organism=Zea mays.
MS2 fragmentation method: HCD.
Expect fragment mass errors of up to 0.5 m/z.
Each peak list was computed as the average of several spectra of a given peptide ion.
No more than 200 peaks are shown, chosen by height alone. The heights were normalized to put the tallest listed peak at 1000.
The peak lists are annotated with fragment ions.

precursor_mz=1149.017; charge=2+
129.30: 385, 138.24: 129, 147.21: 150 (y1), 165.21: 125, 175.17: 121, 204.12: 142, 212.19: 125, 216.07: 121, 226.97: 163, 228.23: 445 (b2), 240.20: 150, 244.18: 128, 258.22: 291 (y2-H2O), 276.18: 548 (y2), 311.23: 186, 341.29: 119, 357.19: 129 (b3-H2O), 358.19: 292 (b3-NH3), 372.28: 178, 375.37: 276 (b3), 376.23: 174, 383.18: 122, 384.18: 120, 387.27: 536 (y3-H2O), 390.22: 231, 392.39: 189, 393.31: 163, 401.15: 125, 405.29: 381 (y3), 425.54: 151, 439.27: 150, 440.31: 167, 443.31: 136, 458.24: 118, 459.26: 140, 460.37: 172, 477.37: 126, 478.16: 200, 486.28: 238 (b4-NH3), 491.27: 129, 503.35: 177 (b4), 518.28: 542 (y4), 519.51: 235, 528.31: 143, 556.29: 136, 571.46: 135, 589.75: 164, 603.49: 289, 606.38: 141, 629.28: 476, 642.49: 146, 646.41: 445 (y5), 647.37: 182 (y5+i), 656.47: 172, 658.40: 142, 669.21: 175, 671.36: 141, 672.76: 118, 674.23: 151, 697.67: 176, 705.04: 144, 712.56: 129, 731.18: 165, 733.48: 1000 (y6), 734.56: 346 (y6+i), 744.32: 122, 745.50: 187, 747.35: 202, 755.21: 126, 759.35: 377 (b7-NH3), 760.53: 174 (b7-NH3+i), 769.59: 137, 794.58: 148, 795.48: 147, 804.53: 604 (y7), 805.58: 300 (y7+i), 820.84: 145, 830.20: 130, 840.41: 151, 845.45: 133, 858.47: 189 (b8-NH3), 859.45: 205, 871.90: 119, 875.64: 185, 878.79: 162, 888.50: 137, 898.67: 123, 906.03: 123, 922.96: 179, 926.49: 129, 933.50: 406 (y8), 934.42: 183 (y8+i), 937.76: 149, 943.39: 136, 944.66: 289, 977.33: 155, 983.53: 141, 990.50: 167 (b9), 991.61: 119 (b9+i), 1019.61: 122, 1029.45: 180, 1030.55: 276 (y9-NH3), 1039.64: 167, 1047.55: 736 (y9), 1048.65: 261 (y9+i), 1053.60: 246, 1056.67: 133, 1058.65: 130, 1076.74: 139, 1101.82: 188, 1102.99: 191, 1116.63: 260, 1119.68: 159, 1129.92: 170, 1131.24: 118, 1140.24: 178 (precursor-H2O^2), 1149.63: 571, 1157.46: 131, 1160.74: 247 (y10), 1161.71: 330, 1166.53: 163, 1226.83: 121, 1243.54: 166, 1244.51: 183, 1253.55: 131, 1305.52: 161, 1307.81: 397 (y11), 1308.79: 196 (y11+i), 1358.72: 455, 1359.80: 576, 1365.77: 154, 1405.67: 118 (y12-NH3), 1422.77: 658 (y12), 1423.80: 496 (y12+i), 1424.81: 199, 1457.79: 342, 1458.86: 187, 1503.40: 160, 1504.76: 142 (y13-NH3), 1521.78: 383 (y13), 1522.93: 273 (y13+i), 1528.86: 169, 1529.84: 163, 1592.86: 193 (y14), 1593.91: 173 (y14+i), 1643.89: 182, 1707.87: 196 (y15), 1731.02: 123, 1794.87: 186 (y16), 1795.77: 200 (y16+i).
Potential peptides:
#1 LNM[Oxidation]QSDAVDM[Oxidation]LNEASQLEEK	0.99
PTMs: oxidation on M3 and oxidation on M10 | Molecular formula: C92H153N25O39S2 | Monoisotopic mass: 2296.0199 Da | Bond coverage: 18 of 19 | Order not shown by the fragments: L1-N2